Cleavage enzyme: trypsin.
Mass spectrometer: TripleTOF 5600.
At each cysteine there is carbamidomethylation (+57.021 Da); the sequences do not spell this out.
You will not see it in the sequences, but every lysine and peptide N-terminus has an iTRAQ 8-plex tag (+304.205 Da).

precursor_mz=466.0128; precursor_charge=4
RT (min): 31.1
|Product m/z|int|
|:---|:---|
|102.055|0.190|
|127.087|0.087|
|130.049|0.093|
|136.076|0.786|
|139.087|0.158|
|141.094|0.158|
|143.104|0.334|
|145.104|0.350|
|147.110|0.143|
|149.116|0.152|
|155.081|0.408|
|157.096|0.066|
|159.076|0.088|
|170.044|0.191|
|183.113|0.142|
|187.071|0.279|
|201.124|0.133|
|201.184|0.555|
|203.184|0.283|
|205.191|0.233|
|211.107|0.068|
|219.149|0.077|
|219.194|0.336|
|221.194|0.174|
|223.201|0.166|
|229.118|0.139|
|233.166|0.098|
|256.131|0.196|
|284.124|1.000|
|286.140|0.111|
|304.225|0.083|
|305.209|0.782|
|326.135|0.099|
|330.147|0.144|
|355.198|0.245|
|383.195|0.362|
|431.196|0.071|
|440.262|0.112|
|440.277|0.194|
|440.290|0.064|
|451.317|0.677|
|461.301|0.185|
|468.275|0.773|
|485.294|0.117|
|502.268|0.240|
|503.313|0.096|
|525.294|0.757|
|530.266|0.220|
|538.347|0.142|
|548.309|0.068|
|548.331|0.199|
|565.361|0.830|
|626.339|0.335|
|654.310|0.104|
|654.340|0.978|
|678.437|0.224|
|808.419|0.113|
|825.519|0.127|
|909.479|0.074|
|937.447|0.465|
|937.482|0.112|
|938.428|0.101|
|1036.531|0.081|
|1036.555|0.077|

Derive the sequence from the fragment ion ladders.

Given a precursor m/z of 466.0128 and a charge of 4+, the neutral mass equals 1860.022 Da.

y ladder, starting at 19.018 for water plus a proton, read from the C-terminus:
y1 451.317: +432.299 = K(+304.21)
y2 565.361: +114.044 = N
y3 678.437: +113.076 = L/I
y4 825.519: +147.082 = F
Remainder from the last y ion to MH+: 1035.51 = a gap (residues unknown)

From the N-terminus, the b series, with one proton (1.007) as its origin:
b1 468.275: +467.268 = Y with the terminal +304.21
b2 525.294: +57.019 = G
b3 654.340: +129.046 = E
b5 808.419: +154.079 = a gap, perhaps G + P
b6 937.447: +129.028 = E
b7 1036.531: +99.084 = V

Result: YGE[gap 154.079]EVFLNK, incomplete where a mass is shown. Any L could be I.

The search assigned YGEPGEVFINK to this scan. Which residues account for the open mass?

- PG: calculated 154.074, observed 154.079
Peptide mass: 1860.024 Da (calculated).

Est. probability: 99%
Ions assigned: 451.317 is y1 +K, 565.361 is y2 +N, 678.437 is y3 +I, 825.519 is y4 +F, 468.275 is b1 +Y, 525.294 is b2 +G, 654.340 is b3 +E, 808.419 is b5 +PG, 937.447 is b6 +E, 1036.531 is b7 +V, 548.331 is y2-NH3, 440.277 is a1, 626.339 is a3, 284.124 is internal GEP, 286.140 is internal GEV, 383.195 is internal PGEV, 102.055 is Imm-E, 136.076 is Imm-Y